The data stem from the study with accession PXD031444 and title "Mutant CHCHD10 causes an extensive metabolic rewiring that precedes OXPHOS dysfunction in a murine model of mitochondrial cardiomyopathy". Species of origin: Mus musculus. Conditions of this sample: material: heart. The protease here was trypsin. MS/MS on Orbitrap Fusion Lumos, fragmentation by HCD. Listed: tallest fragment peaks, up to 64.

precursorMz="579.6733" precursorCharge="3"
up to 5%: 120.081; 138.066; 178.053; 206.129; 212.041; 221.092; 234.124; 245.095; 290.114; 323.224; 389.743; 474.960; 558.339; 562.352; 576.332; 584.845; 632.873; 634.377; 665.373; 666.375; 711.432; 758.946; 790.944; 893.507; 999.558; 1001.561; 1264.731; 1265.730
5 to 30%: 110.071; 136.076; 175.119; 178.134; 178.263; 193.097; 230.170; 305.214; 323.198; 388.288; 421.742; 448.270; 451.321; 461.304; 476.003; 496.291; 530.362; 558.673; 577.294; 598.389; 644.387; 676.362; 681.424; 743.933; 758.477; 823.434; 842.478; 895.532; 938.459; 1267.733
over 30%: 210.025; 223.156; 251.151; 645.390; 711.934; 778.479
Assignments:
451.321: y1 +K(+304.21)
598.389: y2 +F
842.478: y4 +PM(+15.99)
421.742: y4^2
743.933: y7^2 +PK(+304.21)D
496.291: y7^3
251.151: b2 +HL
895.532: b5 +PK(+304.21)D
448.270: b5^2
681.424: y3-CH4SO
778.479: y4-CH4SO
389.743: y4-CH4SO^2
893.507: y5-CH4SO
711.934: y7-CH4SO^2
223.156: a2
558.339: p-CH4SO^3
645.390: int. PK(+304.21)D
758.477: int. LPK(+304.21)D
110.071: imm(H)
120.081: imm(F)
305.214: cleaved tag
558.673: p-CH4SO^3 M+1
Possible peptides:
1) HLPK(+304.21)DPM(+15.99)FK(+304.21) (prob. 90%)
2) HLPK(+304.21)DP(+15.99)MFK(+304.21) (prob. 5%)
The site of the modification is ambiguous.
Calculated monoisotopic mass: 1735.9940 Da
Mass error: +2.3 ppm
Share of listed intensity explained: 66%
Bonds covered: 4 of 8
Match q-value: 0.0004
Stretches of unproven order: H1-L2, P3-D5, P6-M7